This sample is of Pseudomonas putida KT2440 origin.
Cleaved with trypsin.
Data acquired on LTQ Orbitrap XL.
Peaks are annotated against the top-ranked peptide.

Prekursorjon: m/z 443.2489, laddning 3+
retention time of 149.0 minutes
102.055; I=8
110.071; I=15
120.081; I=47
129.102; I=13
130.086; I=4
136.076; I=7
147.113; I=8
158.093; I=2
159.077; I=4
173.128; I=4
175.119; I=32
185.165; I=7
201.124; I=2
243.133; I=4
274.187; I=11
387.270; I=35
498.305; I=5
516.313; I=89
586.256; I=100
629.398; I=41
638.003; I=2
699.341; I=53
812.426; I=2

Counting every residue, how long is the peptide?
11 residues in total.

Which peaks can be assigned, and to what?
[(175.119, "y1"), (274.187, "y2"), (387.270, "y3"), (516.313, "y4"), (629.398, "y5"), (586.256, "b5"), (699.341, "b6"), (812.426, "b7"), (158.093, "y1-NH3"), (498.305, "y4-H2O"), (243.133, "int LE"), (102.055, "E immonium")]

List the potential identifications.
{"RQGEDLLELVR": "confident, 99%"}

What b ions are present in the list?
b5, b6 and b7.

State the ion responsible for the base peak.
The peak at m/z 586.256 is b5: the first 5 residues (RQGED), charge 1+.

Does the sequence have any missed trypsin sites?
It contains 1, located after R1.

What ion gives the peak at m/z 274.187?
The signal at m/z 274.187 is annotated y2: the last 2 residues (VR), charge 1+.